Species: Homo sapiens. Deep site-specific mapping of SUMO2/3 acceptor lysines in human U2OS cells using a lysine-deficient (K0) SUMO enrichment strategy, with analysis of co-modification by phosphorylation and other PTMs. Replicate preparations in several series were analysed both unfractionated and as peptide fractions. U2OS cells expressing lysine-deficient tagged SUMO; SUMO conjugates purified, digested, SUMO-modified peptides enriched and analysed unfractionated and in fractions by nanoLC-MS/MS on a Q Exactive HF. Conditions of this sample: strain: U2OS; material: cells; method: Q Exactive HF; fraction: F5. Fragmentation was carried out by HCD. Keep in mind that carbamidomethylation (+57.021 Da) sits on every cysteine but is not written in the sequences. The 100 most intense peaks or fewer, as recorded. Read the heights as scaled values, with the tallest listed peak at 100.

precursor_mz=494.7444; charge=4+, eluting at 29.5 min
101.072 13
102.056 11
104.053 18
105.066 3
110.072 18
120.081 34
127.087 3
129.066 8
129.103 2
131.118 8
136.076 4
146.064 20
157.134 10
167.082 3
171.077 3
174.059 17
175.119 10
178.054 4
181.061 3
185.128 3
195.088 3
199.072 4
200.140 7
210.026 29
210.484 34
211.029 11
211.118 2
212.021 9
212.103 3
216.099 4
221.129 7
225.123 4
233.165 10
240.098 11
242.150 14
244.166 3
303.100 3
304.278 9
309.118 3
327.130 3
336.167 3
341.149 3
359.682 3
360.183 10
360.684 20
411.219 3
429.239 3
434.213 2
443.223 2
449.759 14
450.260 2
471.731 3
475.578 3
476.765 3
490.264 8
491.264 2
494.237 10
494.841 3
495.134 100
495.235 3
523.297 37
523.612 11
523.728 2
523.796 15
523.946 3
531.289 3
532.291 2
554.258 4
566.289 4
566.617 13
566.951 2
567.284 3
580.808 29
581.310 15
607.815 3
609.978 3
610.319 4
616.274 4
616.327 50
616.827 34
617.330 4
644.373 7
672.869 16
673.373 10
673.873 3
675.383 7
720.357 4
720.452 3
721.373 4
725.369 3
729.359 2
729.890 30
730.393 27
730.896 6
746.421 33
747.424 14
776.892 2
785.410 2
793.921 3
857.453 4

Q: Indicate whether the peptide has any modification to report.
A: Yes - acetylation on the N-terminus.

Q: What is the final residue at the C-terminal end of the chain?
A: Arginine, i.e. R.

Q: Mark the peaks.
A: 175.119 y1 +R, 225.123 y3^2 +HH, 449.759 y7^2, 523.297 y8^2 +F, 580.808 y9^2 +D, 616.327 y10^2 +A, 411.219 y10^3, 672.869 y11^2 +L, 729.890 y12^2 +N, 793.921 y13^2 +Q, 174.059 b1 +(ac)-M, 303.100 b2 +E, 607.815 y10-NH3^2, 721.373 y12-NH3^2, 785.410 y13-NH3^2, 146.064 a1, 157.134 internal LA-CO, 185.128 internal LA, 216.099 internal SQ, 443.223 internal SQNL, 101.072 immonium Q, 102.056 immonium E, 104.053 immonium M, 110.072 immonium H, 120.081 immonium F, 450.260 y7^2 13C, 523.796 y8^2 13C, 581.310 y9^2 13C, 616.827 y10^2 13C, 617.330 y10^2 13C2, 673.373 y11^2 13C, 673.873 y11^2 13C2, 730.393 y12^2 13C, 730.896 y12^2 13C2

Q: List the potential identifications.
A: (ac)-MESQNLADFPRPVHHR
Reliability: secure, 99%

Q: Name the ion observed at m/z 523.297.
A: The identity of the m/z 523.297 peak is y8^2: the last 8 residues (FPRPVHHR), charge 2+.

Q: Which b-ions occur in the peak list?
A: b1 and b2.

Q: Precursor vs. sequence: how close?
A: The theoretical m/z is 494.7443, which gives an error of +0.1 ppm.